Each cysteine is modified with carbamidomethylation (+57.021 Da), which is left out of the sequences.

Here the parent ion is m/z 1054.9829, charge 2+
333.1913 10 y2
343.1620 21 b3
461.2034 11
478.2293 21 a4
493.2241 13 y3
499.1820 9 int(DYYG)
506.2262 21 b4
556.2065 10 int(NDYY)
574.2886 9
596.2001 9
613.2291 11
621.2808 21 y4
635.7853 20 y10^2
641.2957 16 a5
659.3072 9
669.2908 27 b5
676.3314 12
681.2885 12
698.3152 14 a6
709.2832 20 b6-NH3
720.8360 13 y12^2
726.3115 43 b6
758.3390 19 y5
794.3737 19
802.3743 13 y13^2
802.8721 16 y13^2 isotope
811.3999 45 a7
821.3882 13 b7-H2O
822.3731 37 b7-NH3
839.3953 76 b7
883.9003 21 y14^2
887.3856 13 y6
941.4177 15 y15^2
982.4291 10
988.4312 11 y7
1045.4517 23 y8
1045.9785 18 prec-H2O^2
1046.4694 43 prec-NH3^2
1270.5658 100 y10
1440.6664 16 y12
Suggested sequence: INDYYGLPQGTEHQCWK 50% or LNDYYGLPQGTEHQCWK 50%
The sequence fits with Ile and with Leu.

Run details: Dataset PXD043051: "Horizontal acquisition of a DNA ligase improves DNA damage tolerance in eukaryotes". This one is from Adineta vaga. The sample: material: whole animal soluble protein extract. The digesting enzyme was trypsin. Data acquired on timsTOF Pro.